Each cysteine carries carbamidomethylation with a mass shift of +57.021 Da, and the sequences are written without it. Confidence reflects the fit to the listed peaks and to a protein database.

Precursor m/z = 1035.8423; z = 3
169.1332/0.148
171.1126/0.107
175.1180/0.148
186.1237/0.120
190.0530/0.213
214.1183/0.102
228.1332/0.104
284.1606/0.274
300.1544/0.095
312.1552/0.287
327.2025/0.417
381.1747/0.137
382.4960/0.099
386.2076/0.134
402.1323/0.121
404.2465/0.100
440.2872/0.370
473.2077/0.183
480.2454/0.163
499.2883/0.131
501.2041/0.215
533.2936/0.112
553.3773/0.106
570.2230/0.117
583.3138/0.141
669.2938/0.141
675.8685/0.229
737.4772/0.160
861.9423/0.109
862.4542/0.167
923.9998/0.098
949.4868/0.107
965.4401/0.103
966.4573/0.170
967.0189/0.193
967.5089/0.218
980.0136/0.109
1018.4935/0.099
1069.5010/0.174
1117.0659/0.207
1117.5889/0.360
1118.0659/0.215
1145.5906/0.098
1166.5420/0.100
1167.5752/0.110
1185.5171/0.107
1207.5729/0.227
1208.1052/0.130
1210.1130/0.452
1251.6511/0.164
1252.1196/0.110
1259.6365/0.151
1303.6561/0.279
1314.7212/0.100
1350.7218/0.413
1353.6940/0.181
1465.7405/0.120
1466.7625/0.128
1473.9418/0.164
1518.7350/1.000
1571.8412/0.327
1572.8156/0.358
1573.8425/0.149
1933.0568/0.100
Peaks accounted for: 404.25 y3+, 533.29 y4+, 1350.72 y11+, 675.87 y11++, 1465.74 y12+, 861.94 y15++, 1933.06 y17+, 967.02 y17++, 1117.07 y20++, 1210.11 y21++, 1259.64 y22++, 190.05 b1+, 402.13 b3+, 501.20 b4+, 570.22 b5-H2O+, 669.29 b6-H2O+, 473.21 a4+, 284.16 int PVS, 312.16 int DPV
Hits:
* (ac)-M(ox)DPVSVWGNEPLSAVDPEIHDLIEKEK (90%)
Molecular formula: C137H213N33O47S
Calculated mass: 3104.5012 Da
Mass error: +1.2 ppm
Bonds covered: 12 of 26
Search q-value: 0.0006
Precursor neutral mass: 3104.505 Da

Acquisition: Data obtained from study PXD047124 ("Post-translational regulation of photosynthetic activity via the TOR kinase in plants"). This sample is of Nicotiana benthamiana origin. Digestion: trypsin. The instrument in this experiment was Q Exactive; ions were fragmented by HCD.